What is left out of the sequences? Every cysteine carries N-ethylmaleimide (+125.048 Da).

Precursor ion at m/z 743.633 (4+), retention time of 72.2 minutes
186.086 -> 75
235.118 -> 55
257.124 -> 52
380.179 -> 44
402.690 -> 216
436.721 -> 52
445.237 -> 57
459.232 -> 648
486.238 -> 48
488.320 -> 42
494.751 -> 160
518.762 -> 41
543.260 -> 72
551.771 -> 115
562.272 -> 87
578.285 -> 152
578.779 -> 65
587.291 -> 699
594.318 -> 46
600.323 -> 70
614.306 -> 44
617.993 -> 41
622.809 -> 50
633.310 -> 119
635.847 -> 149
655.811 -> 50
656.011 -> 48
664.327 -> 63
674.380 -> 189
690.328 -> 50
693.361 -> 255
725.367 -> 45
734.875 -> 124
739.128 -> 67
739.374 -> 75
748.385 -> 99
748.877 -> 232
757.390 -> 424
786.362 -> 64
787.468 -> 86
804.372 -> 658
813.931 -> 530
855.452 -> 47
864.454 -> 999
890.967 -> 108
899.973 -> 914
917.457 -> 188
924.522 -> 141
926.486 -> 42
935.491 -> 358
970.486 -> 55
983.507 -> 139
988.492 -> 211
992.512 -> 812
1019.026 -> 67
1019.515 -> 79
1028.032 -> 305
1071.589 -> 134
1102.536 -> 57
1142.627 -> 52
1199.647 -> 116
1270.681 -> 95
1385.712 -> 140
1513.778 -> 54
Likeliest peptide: HPQQAAGNLANAATLQDAGAFHLGELVTR (99%)
Modified residues: none
Theoretical neutral mass: 2970.5060 Da
Explained intensity: 95%
Bonds covered: 21 of 28
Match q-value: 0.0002
Observed mass: 2970.503 Da
Assignments:
m/z 864.45: y16^2+
m/z 899.97: y17^2+
m/z 992.51: y19^2+
m/z 587.29: b12^2+
m/z 804.37: b8
m/z 459.23: b9^2+
m/z 813.93: y15^2+
m/z 757.39: y14^2+
m/z 935.49: y18^2+
m/z 1028.03: y20^2+
m/z 693.36: y13^2+
m/z 748.88: y14-NH3^2+
m/z 402.69: b8^2+
m/z 988.49: b10
m/z 674.38: y6
m/z 917.46: b9
m/z 494.75: b10^2+
m/z 578.29: b12-H2O^2+
m/z 635.85: y12^2+
m/z 924.52: y8
m/z 1385.71: y13
m/z 983.51: y19-H2O^2+
m/z 1071.59: y9
m/z 633.31: b6
m/z 1199.65: y11
m/z 551.77: b11^2+
m/z 890.97: y17-H2O^2+
m/z 748.39: y14-H2O^2+
m/z 1270.68: y12
m/z 562.27: b5
m/z 787.47: y7
m/z 1019.52: y20-NH3^2+
m/z 186.09: int(AN)
m/z 739.37: prec-NH3^4+
m/z 543.26: b11-NH3^2+
m/z 600.32: y11^2+
m/z 1019.03: y20-H2O^2+
m/z 739.13: prec-H2O^4+
m/z 578.78: b12-NH3^2+
m/z 786.36: b8-H2O
m/z 664.33: b14-H2O^2+
m/z 1102.54: b11
m/z 235.12: b2
m/z 970.49: b10-H2O
m/z 1513.78: y14
m/z 1142.63: y10
m/z 257.12: int(QQ)
m/z 690.33: b7
m/z 622.81: b13^2+
m/z 486.24: b10-NH3^2+
m/z 855.45: y16-H2O^2+
m/z 926.49: y18-H2O^2+
m/z 488.32: y4

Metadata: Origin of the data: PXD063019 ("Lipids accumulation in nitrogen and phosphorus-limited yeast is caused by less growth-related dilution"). The study covers Yarrowia lipolytica and Rhodotorula toruloides. Conditions of this sample: strain: IFO0880; material: cells; method: label-free data-dependent acquisition, Orbitrap Fusion Lumos. The peptides come from proteins digested with trypsin. MS/MS fragmentation: HCD.